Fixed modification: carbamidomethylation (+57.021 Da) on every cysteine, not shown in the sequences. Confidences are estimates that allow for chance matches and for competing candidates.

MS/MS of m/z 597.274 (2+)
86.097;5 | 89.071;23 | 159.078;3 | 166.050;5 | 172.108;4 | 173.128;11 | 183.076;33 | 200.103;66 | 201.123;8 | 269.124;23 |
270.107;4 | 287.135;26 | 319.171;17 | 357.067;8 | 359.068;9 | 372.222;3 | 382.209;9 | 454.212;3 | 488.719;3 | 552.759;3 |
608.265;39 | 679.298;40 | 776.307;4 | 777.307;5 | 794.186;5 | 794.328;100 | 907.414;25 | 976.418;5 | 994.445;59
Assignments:
y3: 319.171
y6: 608.265
y7: 679.298
y8: 794.328
y9: 907.414
y9++: 454.212
y10: 994.445
b2: 200.103
b3: 287.135
y8-NH3: 777.307
y10-H2O++: 488.719
b2-NH3: 183.076
b3-H2O: 269.124
b3-NH3: 270.107
b4-H2O: 382.209
a2: 172.108
internal AS: 159.078
internal SL-CO: 173.128
internal SL: 201.123
L/I immonium: 86.097
Likeliest peptide: AQSLN(deam)ASSDSGR
Est. probability: 0.99
Mods: deamidation on N5
Elemental formula: C45H76N16O22
Monoisotopic mass: 1192.5320 Da
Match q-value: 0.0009
Taxon: Pseudomonas aeruginosa
Neutral mass: 1192.533 Da
Residues the ladder does not order: A1-Q2, S7-D9, S10-R12

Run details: Sample species: Pseudomonas aeruginosa PAO1. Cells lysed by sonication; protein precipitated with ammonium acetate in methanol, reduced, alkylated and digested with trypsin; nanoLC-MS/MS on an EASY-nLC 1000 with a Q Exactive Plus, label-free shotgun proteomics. Experimental condition: strain: PAO1; material: cell lysate; medium: iron-starvation medium. Digestion was done with trypsin.